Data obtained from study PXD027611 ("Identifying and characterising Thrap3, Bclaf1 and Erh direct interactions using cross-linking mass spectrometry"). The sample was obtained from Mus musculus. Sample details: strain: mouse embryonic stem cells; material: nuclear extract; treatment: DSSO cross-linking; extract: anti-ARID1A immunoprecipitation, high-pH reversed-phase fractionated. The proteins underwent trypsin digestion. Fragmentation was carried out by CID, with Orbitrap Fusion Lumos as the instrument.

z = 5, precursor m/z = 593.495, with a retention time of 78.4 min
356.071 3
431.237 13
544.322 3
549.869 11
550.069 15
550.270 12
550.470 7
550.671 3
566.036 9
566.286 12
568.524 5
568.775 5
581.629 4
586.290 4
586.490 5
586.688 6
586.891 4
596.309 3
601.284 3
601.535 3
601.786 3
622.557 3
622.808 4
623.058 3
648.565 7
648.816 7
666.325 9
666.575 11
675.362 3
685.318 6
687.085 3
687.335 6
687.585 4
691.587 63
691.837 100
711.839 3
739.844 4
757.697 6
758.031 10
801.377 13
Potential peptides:
#1 SLTASQDPEHSLTEYIHHLEMIQQR (60%)
Precursor neutral mass: 2962.439 Da
Peak annotations: 431.24 is y3, 544.32 is y4, 675.36 is y5, 596.31 is y9++, 685.32 is b7-H2O, 739.84 is b14-H2O++